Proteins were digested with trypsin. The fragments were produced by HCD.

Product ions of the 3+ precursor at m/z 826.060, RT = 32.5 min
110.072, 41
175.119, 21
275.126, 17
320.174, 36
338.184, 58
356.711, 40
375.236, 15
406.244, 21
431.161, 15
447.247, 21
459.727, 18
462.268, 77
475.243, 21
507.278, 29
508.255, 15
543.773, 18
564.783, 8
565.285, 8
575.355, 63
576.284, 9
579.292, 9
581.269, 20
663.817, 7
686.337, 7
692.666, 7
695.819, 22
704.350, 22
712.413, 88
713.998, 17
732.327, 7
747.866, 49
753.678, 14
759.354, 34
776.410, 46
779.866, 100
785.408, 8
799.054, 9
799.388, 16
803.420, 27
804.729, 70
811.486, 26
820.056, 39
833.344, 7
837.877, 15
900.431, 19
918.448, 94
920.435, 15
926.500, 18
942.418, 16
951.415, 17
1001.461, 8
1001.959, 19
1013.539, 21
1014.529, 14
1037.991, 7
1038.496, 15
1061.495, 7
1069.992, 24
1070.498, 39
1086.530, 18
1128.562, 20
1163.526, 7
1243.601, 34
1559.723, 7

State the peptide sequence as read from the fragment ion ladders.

Taking the precursor at m/z 826.060 with its charge of 3+, we get a neutral mass of 2475.158 Da.

The y series goes from the C-terminus, and its starting value is water plus a proton (19.018):
y1 175.119: +156.101 = R
y3 375.236: +200.117 = possibly L/I + S, or T + V (order not shown)
y4 462.268: +87.032 = S
y5 575.355: +113.087 = L/I
y6 712.413: +137.058 = H
y7 811.486: +99.073 = V
y8 926.500: +115.014 = D
y9 1013.539: +87.039 = S
y10 1128.562: +115.023 = D
y11 1243.601: +115.039 = D
Interval from the last y ion to the full peptide (MH+): 1232.56 = a gap (residues unknown)

b fragments, read from the N-terminus, starting with one proton (1.007):
b 338.184: +337.177 = a gap (residues unknown)
b 475.243: +137.059 = H
b 576.284: +101.041 = T
b 704.350: +128.066 = Q
b 803.420: +99.070 = V
b 918.448: +115.028 = D
b 1086.530: +168.082 = possibly A + P (order not shown)

Joining the ladders at b 1086.530 and y 1243.601: 147.04 = M(+15.99)

Combined: <337.177>HTQVD<168.082>M(ox)DDSDVHLS<200.117>R. These steps give only the mass of each gap. L = Leu or Ile.

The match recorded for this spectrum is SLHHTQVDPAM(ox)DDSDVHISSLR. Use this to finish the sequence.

337.177 = SLH (calculated 337.175)
168.082 = PA (calculated 168.090)
200.117 = SL (calculated 200.116)
The peptide's calculated mass is 2475.145 Da.

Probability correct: 99%
Identified fragments:
- y(1) +R, 175.119
- y(3) +SL, 375.236
- y(4) +S, 462.268
- y(5) +I, 575.355
- y(6) +H, 712.413
- y(6)^2, 356.711
- y(7) +V, 811.486
- y(7)^2, 406.244
- y(8) +D, 926.500
- y(9) +S, 1013.539
- y(9)^2, 507.278
- y(10) +D, 1128.562
- y(10)^2, 564.783
- y(11) +D, 1243.601
- y(12)^2 +M(ox), 695.819
- y(14)^2 +PA, 779.866
- y(18)^2, 1001.461
- y(19)^2 +H, 1069.992
- y(20)^3 +H, 759.354
- b(3) +SLH, 338.184
- b(4) +H, 475.243
- b(5) +T, 576.284
- b(6) +Q, 704.350
- b(7) +V, 803.420
- b(8) +D, 918.448
- b(8)^2, 459.727
- b(9)^2 +P, 508.255
- b(10) +A, 1086.530
- b(10)^2, 543.773
- b(13)^2 +M(ox)DD, 732.327
- b(15)^2 +SD, 833.344
- b(17)^2 +VH, 951.415
- y(12)-CH4SO^2, 663.817
- y(14)-CH4SO^2, 747.866
- y(19)-CH4SO^2, 1037.991
- y(19)-NH3^2, 1061.495
- b(3)-H2O, 320.174
- b(6)-H2O, 686.337
- b(7)-H2O, 785.408
- b(8)-H2O, 900.431
- b(17)-H2O^2, 942.418
- a(4), 447.247
- p-CH4SO^3, 804.729
- p-H2O^3, 820.056
- internal HH, 275.126
- internal DPAM(ox), 431.161
- immonium H, 110.072
- y(10)^2 iso1, 565.285
- y(18)^2 iso1, 1001.959
- y(19)-CH4SO^2 iso1, 1038.496
- y(19)^2 iso1, 1070.498